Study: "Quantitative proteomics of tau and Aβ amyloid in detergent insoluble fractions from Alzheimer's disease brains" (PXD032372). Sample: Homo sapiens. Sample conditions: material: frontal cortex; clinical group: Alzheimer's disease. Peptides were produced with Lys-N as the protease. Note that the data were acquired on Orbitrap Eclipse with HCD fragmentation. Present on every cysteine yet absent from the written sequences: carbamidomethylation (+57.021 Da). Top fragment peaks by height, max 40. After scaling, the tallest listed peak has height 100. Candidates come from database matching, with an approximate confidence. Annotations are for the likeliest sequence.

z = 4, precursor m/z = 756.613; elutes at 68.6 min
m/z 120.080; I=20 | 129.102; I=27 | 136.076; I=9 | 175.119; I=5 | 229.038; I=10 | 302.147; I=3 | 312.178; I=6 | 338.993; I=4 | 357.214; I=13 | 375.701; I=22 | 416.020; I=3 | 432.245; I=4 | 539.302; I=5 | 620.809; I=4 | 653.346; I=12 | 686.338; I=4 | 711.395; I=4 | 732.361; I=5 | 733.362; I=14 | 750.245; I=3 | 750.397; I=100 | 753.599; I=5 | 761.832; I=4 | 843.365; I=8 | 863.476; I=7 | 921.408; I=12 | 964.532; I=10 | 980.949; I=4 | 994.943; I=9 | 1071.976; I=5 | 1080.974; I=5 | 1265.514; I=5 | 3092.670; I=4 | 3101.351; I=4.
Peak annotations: {"175.119": "y_1 +R", "312.178": "y_2 +H", "539.302": "y_4 +QV", "653.346": "y_5 +N", "750.397": "y_6 +P", "375.701": "y_6^2", "863.476": "y_7 +L", "432.245": "y_7^2", "964.532": "y_8 +T", "357.214": "b_3 +KLD", "732.361": "b_6 +PYD", "1265.514": "b_11", "761.832": "b_13^2 +KE", "843.365": "b_14^2 +Y", "921.408": "b_16^2 +VG", "994.943": "b_17^2 +F", "1080.974": "b_19^2 +AT", "1071.976": "b_19-H2O^2", "120.080": "imm(F)", "136.076": "imm(Y)"}
Suggested sequence: KLDPYDSSEDDKEYVGFATLPNQVHR
Confidence: 0.99
PTMs: none
Elemental formula: C133H199N35O46
Theoretical neutral mass: 3022.4308 Da
Protein: Septin-4 (SEPTIN4, O43236)
Residues: 111-136
Neutral mass: 3022.423 Da
Order not shown by the fragments: K1-D3, P4-D6, S7-D11, K12-E13, V15-G16, Q23-V24